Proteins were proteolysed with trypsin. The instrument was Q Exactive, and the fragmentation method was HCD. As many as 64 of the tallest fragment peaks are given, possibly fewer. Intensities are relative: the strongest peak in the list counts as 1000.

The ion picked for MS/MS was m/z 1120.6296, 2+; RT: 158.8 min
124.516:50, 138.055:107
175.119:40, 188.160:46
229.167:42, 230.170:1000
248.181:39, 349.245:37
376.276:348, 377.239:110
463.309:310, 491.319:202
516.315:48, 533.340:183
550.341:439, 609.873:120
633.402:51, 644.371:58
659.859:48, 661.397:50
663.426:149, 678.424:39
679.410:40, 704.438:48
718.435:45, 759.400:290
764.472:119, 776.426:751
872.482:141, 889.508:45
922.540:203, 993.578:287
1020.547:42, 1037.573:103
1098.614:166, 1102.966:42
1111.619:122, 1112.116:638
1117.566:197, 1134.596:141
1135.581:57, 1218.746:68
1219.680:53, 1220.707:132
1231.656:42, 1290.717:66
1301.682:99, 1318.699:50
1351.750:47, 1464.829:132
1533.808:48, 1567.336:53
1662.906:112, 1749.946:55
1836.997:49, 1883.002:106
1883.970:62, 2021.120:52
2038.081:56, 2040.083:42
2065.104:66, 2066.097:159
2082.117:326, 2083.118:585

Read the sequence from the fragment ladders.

With a charge of 2+, the precursor at m/z 1120.6296 amounts to 2239.245 Da as a neutral molecule.

y ladder, read from the C-terminal end, beginning with water plus a proton (19.018):
y1 376.276: +357.258 = K(+229.16)
y2 463.309: +87.033 = S
y3 550.341: +87.032 = S
y4 663.426: +113.085 = L/I
y5 764.472: +101.046 = T
y7 922.540: +158.068 = a gap that may be A + S, or G + T (this step gives no order)
y8 993.578: +71.038 = A
y10 1220.707: +227.129 = a gap that may be A + R, or L/I + N, or Q + V (this step gives no order)
y11 1351.750: +131.043 = M
y12 1464.829: +113.079 = L/I
What is left from the last y ion to MH+: 775.42 = a stretch that the mass alone does not identify

b ions: N-terminus first, starting mass one proton (1.007):
b1 377.239: +376.232 = F with the terminal +229.16
b2 533.340: +156.101 = R
b3 661.397: +128.057 = Q
b4 776.426: +115.029 = D
b5 889.508: +113.082 = L/I
b6 1020.547: +131.039 = M
b7 1134.596: +114.049 = N

Across the two ladders, b 1134.596 to the complement of y 993.578: 113.09 = L/I

Putting the steps together: [TMT6plex]-FRQDLMNLA<158.068>TLSSK[TMT6plex]. This is not a full sequence. I and L are not distinguished.

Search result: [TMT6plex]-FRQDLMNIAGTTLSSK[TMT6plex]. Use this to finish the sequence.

GT accounts for the 158.068 gap (calc. 158.069).
Total: 2239.240 Da calculated, 2239.245 Da from the precursor.

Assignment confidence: very strong, 99%
Annotation: 230.170 is intact tag, 776.426 is b4, 1112.116 is parent-NH3^2, 550.341 is y3, 376.276 is y1, 463.309 is y2, 759.400 is b4-NH3, 993.578 is y8, 922.540 is y7, 1117.566 is b7-NH3, 533.340 is b2, 663.426 is y4, 872.482 is b5-NH3, 1134.596 is b7, 1220.707 is y10, 1464.829 is y12, 1111.619 is parent-H2O^2, 764.472 is y5, 377.239 is b1, 1301.682 is b9-NH3, 644.371 is b3-NH3, 633.402 is a3, 661.397 is b3, 516.315 is b2-NH3, 659.859 is b9^2, 1351.750 is y11, 889.508 is b5, 1020.547 is b6, 349.245 is a1